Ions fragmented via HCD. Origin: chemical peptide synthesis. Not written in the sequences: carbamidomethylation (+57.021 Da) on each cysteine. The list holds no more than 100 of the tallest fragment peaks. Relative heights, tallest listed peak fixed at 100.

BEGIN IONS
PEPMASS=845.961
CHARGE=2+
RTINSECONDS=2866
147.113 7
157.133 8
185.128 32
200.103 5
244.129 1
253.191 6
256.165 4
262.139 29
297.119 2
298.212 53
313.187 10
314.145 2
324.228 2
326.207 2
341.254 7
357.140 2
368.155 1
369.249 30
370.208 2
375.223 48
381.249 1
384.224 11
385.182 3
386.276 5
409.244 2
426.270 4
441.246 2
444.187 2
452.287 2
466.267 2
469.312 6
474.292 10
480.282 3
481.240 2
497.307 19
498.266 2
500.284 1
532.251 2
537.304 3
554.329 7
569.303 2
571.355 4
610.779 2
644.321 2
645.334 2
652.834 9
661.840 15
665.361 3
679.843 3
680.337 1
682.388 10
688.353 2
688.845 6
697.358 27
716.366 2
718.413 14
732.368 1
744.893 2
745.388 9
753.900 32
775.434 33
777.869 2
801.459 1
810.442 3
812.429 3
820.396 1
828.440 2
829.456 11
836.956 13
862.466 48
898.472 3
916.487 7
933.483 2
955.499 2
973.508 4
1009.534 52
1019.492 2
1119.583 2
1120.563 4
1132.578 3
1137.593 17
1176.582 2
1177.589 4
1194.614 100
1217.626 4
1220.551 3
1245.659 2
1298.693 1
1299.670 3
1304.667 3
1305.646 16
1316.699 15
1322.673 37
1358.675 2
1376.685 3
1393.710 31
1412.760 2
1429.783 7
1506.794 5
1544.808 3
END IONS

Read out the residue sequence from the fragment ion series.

Precursor (2+) at m/z 845.961: neutral mass 1689.907 Da.

y series read C-terminus first; origin at water plus a proton (19.018):
y1 147.113: +128.095 = K
y2 262.139: +115.026 = D
y3 375.223: +113.084 = L/I
y4 474.292: +99.069 = V
y6 718.413: +244.121 = a gap (could be F + P, or L/I + M, in either order)
y7 775.434: +57.021 = G
y8 862.466: +87.032 = S
y9 1009.534: +147.068 = F
y10 1137.593: +128.059 = Q
y11 1194.614: +57.021 = G
y12 1322.673: +128.059 = Q
y13 1393.710: +71.037 = A
y14 1506.794: +113.084 = L/I
Delta mass, final y ion to intact peptide (MH+): 184.12 = a gap (could be A + L/I, in either order)

The b series goes from the N-terminus, and its starting value is a proton (1.007):
b2 185.128: +184.121 = a gap (could be A + L/I, in either order)
b3 298.212: +113.084 = L/I
b4 369.249: +71.037 = A
b5 497.307: +128.058 = Q
b6 554.329: +57.022 = G
b7 682.388: +128.059 = Q
b8 829.456: +147.068 = F
b9 916.487: +87.031 = S
b10 973.508: +57.021 = G
b12 1217.626: +244.118 = a gap (could be F + P, or L/I + M, in either order)
b13 1316.699: +99.073 = V
b14 1429.783: +113.084 = L/I
b15 1544.808: +115.025 = D
From: last b ion; to: whole peptide (MH+ - H2O); difference: 128.10 = K

The steps fix {184.121}LAQGQFSG{244.118}VLDK, where a mass stands for residues that they leave open. L is written for L/I.

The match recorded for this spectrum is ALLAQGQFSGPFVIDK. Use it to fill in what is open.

The gap of 184.121 is AL, calculated 184.121.
The gap of 244.118 is PF, calculated 244.121.
Peptide mass: 1689.909 Da (calculated).

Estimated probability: 0.99
Peak identities:
147.113 y1
157.133 a2
185.128 b2
200.103 int(AQ)
244.129 y2-H2O
262.139 y2
298.212 b3
313.187 int(LAQ)
314.145 int(QGQ)
341.254 a4
369.249 b4
370.208 int(LAQG)
375.223 y3
385.182 int(AQGQ)
426.270 int(LLAQ)
469.312 a5
474.292 y4
480.282 b5-NH3
497.307 b5
537.304 b6-NH3
554.329 b6
569.303 y10^2
652.834 y12-H2O^2
661.840 y12^2
665.361 b7-NH3
682.388 b7
688.353 y13-H2O^2
688.845 y13-NH3^2
697.358 y13^2
718.413 y6
744.893 y14-H2O^2
745.388 y14-NH3^2
753.900 y14^2
775.434 y7
801.459 a8
810.442 y15^2
812.429 b8-NH3
829.456 b8
836.956 prec-H2O^2
862.466 y8
898.472 b9-H2O
916.487 b9
955.499 b10-H2O
973.508 b10
1009.534 y9
1119.583 y10-H2O
1120.563 y10-NH3
1137.593 y10
1177.589 y11-NH3
1194.614 y11
1217.626 b12
1298.693 b13-H2O
1299.670 b13-NH3
1304.667 y12-H2O
1305.646 y12-NH3
1316.699 b13
1322.673 y12
1376.685 y13-NH3
1393.710 y13
1412.760 b14-NH3
1429.783 b14
1506.794 y14
1544.808 b15